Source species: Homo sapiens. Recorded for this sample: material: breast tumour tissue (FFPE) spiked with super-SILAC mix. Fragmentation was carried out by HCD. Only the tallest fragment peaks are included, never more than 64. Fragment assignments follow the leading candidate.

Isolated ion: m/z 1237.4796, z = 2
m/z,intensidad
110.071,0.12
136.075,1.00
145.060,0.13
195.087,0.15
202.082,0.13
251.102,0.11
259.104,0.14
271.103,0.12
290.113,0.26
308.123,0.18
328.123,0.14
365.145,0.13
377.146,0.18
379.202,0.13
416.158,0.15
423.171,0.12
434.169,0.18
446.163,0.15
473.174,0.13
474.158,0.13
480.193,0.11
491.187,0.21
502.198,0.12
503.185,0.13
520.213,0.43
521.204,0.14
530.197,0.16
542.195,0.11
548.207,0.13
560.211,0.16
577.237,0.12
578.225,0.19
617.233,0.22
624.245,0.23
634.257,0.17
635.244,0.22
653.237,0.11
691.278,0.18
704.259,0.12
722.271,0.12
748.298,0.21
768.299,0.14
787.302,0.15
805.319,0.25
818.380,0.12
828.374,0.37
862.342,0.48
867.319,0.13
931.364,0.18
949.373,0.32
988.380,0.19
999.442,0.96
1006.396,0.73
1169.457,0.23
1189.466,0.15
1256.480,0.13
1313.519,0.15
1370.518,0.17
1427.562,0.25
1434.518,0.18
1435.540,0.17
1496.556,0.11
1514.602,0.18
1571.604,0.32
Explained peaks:
110.07: immonium H
136.08: immonium Y
145.06: b(2)
195.09: GH internal
202.08: GSG internal
251.10: SY internal
259.10: GSGG internal
290.11: b(3)-H2O
308.12: b(3)
365.15: b(4)
434.17: b(5)-H2O
491.19: b(6)-H2O
502.20: y(5)-H2O
520.21: y(5)
548.21: b(7)-H2O
577.24: y(6)
634.26: y(7)
635.24: b(8)-H2O
691.28: y(8)
722.27: b(9)-H2O
748.30: y(9)
787.30: y(10)-H2O
805.32: y(10)
862.34: y(11)
931.36: y(12)-H2O
949.37: y(12)
988.38: y(13)-H2O
1006.40: y(13)
1169.46: y(14)
1256.48: y(15)
1313.52: y(16)
1370.52: y(17)
1427.56: y(18)
1514.60: y(19)
1571.60: y(20)
Hits: {"GSYGSGGSSYGSGGGSYGSGGGGGGHGSYG": "99%"}
Modified residues: none
Precursor error: +0.3 ppm
Intensity explained: 61%
Cleavages seen: 19 of 29
Source protein: Keratin, type II cytoskeletal 1 (KRT1, P04264)
Residues: 550-579
Protein's organism: Homo sapiens
Precursor neutral mass: 2472.945 Da
Order not shown by the fragments: G1-S2, S5-Y10, H26-G30